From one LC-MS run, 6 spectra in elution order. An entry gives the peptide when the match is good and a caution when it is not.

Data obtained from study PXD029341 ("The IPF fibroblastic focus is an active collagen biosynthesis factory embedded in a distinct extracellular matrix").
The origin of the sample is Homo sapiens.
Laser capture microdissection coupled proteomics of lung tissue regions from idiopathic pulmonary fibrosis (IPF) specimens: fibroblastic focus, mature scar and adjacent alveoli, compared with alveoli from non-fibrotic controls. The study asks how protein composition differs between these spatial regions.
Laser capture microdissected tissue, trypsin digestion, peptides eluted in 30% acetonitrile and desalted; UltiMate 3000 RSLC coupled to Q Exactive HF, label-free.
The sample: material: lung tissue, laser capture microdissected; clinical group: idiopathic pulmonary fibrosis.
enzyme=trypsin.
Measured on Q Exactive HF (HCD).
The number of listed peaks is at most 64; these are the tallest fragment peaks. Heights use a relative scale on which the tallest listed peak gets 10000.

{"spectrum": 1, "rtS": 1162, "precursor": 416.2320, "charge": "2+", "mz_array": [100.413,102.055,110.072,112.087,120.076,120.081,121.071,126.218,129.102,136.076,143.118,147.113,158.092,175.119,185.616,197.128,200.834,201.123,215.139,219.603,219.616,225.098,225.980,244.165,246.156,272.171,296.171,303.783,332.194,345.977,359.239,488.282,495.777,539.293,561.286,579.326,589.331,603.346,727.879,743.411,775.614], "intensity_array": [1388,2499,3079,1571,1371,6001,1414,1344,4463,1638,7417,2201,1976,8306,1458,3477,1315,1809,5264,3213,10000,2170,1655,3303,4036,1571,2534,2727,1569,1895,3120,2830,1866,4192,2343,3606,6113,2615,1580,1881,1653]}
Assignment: TLEEAIR 50%; else ELTELAR 20%
Different peptides fit this precursor.
Precursor neutral mass: 830.449 Da
Annotated peaks (top candidate): 102.06 = immonium E, 112.09 = immonium R-NH3, 158.09 = y1-NH3, 175.12 = y1, 197.13 = b2-H2O, 215.14 = b2, 359.24 = y3, 488.28 = y4

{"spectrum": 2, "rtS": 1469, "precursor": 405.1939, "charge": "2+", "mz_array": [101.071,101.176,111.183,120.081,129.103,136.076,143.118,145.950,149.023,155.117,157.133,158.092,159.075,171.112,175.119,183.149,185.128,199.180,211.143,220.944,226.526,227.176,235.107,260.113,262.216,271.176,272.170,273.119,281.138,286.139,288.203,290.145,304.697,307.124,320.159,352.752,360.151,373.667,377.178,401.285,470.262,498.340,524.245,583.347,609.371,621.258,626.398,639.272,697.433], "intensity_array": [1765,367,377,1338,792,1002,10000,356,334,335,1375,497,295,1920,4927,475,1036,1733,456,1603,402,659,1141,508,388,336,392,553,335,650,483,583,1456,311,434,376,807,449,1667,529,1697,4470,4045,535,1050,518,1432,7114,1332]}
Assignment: GLDFSDR 99%
Mods: none | Elemental formula: C34H52N10O13 | Explained intensity: 54% | Precursor neutral mass: 808.373 Da | Stretches of unproven order: G1-L2
Annotated peaks: 120.08 = immonium F, 143.12 = a2, 158.09 = y1-NH3, 171.11 = b2, 175.12 = y1, 235.11 = internal FS, 273.12 = y2-NH3, 286.14 = b3, 290.15 = y2, 360.15 = y3-NH3, 377.18 = y3, 524.25 = y4, 621.26 = y5-H2O, 639.27 = y5

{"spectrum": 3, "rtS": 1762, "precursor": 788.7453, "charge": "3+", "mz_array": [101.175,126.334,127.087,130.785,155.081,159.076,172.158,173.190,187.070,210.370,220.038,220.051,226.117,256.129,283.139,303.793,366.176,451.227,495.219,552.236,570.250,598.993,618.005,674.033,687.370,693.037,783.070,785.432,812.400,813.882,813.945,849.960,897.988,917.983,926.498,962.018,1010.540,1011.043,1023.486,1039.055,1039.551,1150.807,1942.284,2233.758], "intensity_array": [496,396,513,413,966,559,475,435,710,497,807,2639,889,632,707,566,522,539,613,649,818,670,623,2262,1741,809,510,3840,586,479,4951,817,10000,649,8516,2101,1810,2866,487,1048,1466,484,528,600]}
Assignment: GETGPAGPAGPVGPVGARGPAGPQGPR 90%
Mods: none | Elemental formula: C101H162N34O32 | Explained intensity: 76% | Precursor neutral mass: 2363.214 Da | Stretches of unproven order: G1-E2, P8-A9, P11-V12, G13-R27
Annotated peaks: 127.09 = internal GP-CO, 155.08 = internal GP, 159.08 = a2, 187.07 = b2, 226.12 = internal PQ, 256.13 = internal TGP, 283.14 = internal GPQ, 451.23 = internal PAGPQ, 495.22 = b6-H2O, 552.24 = b7-H2O, 570.25 = b7, 687.37 = y15 2+, 693.04 = y24 3+, 783.07 = p-NH3 3+, 785.43 = y17 2+, 813.95 = y18 2+, 897.99 = y20 2+, 917.98 = y21-NH3 2+, 926.50 = y21 2+, 962.02 = y22 2+, 1010.54 = y23 2+, 1011.04 = y23 2+ M+1, 1039.06 = y24 2+, 1039.55 = y24 2+ M+1

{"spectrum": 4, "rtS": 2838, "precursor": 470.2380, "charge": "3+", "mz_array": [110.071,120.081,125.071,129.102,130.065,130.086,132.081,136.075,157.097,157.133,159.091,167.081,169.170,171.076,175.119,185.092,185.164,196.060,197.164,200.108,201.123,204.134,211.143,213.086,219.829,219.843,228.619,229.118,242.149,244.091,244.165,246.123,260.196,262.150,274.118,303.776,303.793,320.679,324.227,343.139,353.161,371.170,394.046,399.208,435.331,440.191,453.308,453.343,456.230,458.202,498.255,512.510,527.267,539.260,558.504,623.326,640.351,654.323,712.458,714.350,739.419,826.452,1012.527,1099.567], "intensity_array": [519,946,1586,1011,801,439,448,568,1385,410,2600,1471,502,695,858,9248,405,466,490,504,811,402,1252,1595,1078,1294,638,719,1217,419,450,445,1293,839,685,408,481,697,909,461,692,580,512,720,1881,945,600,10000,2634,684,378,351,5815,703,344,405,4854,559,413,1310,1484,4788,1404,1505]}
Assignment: DPPSWSVLAGHSR 99%
Mods: none | Elemental formula: C62H93N19O19 | Explained intensity: 55% | Precursor neutral mass: 1407.692 Da | Stretches of unproven order: D1-P2
Annotated peaks: 110.07 = immonium H, 159.09 = immonium W, 175.12 = y1, 185.09 = a2, 200.11 = y3 2+, 213.09 = b2, 228.62 = y4 2+, 242.15 = internal LAG, 246.12 = internal SW-CO, 262.15 = y2, 274.12 = internal SW, 320.68 = y6 2+, 353.16 = internal PSW-H2O, 371.17 = internal PSW, 399.21 = y3, 456.23 = y4, 458.20 = internal PSWS, 498.26 = y9-NH3 2+, 527.27 = y5, 623.33 = y6-NH3, 640.35 = y6, 654.32 = internal PPSWSV, 739.42 = y7, 826.45 = y8, 1012.53 = y9, 1099.57 = y10

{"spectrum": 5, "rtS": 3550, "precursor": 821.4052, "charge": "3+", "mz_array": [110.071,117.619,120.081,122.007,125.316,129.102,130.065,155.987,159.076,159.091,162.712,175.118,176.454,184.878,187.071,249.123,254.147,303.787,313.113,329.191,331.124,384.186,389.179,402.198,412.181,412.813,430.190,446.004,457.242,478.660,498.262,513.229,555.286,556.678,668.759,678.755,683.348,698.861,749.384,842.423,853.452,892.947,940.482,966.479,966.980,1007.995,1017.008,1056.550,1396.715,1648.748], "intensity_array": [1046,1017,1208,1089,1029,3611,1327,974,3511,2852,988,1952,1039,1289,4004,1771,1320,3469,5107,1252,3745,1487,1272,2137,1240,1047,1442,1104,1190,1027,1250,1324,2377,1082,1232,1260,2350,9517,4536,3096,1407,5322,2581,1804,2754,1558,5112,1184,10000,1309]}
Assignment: DASGVTFTWTPSSGKSAVQGPPER 99%
Mods: none | Elemental formula: C107H164N30O37 | Explained intensity: 75% | Precursor neutral mass: 2461.194 Da | Stretches of unproven order: D1-A2, S3-G4, P11-K15, A17-V18, P21-E23
Annotated peaks: 120.08 = immonium F, 159.08 = a2, 159.09 = immonium W, 175.12 = y1, 187.07 = b2, 249.12 = internal TF, 313.11 = b4-H2O, 331.12 = b4, 384.19 = y3-NH3, 389.18 = internal TWT, 402.20 = a5, 412.18 = b5-H2O, 430.19 = b5, 457.24 = internal PSSGK, 498.26 = y4, 513.23 = b6-H2O, 555.29 = y5, 683.35 = y6, 698.86 = y14 2+, 749.38 = y15 2+, 842.42 = y16 2+, 853.45 = y8, 892.95 = y17 2+, 940.48 = y9, 966.48 = y18 2+, 966.98 = y18 2+ M+1, 1008.00 = y19-H2O 2+, 1017.01 = y19 2+, 1396.72 = y14

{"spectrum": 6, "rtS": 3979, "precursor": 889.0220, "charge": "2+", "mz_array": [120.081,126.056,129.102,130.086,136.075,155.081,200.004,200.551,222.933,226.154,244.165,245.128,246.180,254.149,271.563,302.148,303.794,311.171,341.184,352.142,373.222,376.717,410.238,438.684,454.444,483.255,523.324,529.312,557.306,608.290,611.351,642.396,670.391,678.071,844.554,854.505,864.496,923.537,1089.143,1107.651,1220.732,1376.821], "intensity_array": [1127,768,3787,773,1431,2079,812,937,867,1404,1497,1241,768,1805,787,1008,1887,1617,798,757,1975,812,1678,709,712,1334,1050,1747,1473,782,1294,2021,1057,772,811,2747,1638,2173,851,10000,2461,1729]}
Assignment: FPGVGVLPGVPTGAGVKPK 90%
Mods: none | Elemental formula: C84H137N21O21 | Explained intensity: 69% | Precursor neutral mass: 1776.029 Da | Stretches of unproven order: F1-P2, G5-V6, P8-V10, P11-K17, P18-K19
Annotated peaks: 120.08 = immonium F, 129.10 = y1-H2O, 130.09 = y1-NH3, 155.08 = internal PG, 226.15 = y2-H2O, 244.17 = y2, 245.13 = b2, 254.15 = internal PGV, 302.15 = b3, 311.17 = internal PGVG, 410.24 = internal PGVGV, 483.26 = internal PTGAGV, 523.32 = internal PGVGVL, 529.31 = a6, 557.31 = b6, 642.40 = a7, 670.39 = b7, 854.51 = y9, 923.54 = b10, 1107.65 = y12, 1220.73 = y13, 1376.82 = y15